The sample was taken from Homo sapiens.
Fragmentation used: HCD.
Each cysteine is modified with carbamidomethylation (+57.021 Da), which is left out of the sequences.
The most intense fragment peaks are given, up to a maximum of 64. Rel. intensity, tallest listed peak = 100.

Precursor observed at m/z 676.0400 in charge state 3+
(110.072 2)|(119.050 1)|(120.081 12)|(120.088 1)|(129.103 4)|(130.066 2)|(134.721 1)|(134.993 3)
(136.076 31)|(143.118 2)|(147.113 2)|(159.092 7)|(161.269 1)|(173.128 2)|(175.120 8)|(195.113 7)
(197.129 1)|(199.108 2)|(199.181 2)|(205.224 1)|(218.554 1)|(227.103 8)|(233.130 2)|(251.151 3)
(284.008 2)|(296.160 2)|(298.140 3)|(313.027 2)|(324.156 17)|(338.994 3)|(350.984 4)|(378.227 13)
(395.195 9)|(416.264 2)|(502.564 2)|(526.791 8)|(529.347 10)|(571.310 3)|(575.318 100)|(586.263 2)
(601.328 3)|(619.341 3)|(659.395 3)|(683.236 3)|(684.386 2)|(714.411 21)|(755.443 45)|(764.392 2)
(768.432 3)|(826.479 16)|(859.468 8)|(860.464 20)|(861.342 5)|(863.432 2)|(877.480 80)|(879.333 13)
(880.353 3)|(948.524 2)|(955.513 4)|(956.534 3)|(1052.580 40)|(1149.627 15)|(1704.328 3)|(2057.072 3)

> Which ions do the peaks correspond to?
175.120 is y1 +R; 416.264 is y3 +QI; 529.347 is y4 +L; 755.443 is y6 +PE; 378.227 is y6++; 826.479 is y7 +A; 955.513 is y8 +E; 1052.580 is y9 +P; 526.791 is y9++; 1149.627 is y10 +P; 575.318 is y10++; 601.328 is b6; 714.411 is b7 +L; 877.480 is b8 +Y; 859.468 is b8-H2O; 956.534 is b9-H2O; 195.113 is internal PP; 199.108 is internal PE-CO; 227.103 is internal PE; 298.140 is internal PEA; 324.156 is internal PPE; 395.195 is internal PPEA; 136.076 is immonium Y

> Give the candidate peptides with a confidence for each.
#1 KNTSGLLYPPEAPELQIR (0.99)

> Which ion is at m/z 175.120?
The annotation at m/z 175.120 is y1, which stands for the last residue (R), charge 1+.

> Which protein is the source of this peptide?
Trafficking protein particle complex subunit 8 (TRAPPC8, Q9Y2L5), residues 407 to 424.